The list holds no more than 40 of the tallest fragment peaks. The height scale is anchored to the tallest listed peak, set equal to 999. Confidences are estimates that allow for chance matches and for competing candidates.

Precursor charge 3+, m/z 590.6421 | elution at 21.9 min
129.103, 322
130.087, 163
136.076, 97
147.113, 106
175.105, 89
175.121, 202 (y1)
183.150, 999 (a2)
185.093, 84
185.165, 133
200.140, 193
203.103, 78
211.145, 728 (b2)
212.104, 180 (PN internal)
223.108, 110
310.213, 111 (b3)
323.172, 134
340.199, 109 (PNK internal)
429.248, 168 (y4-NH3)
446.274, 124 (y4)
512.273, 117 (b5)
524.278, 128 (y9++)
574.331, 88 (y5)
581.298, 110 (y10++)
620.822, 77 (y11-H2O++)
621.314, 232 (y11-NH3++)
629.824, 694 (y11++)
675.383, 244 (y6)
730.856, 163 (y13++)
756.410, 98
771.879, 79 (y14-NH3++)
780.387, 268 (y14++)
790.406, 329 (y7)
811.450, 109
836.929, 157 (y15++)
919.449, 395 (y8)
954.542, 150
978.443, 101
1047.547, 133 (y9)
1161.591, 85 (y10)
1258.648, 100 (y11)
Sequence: PLVSDPNKEDTQSLAR, probability 99%
Modifications: none
Calculated monoisotopic mass: 1768.8955 Da
Bonds covered: 12 of 15
Protein match: Glycerol-3-phosphate dehydrogenase (HERILL_LOCUS11995, A0A7R8YYY1)
Observed mass: 1768.904 Da
Order taken from the database: S4-D5, S13-A15

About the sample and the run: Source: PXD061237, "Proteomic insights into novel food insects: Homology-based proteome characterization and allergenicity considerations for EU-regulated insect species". Six edible insect species were profiled by nanoflow LC-MS/MS to build homology-based protein databases and detect allergens. The design compares species rather than treatments. Experimental condition: material: dried whole insect powder. Digestion was done with trypsin. Instrument = Q Exactive HF.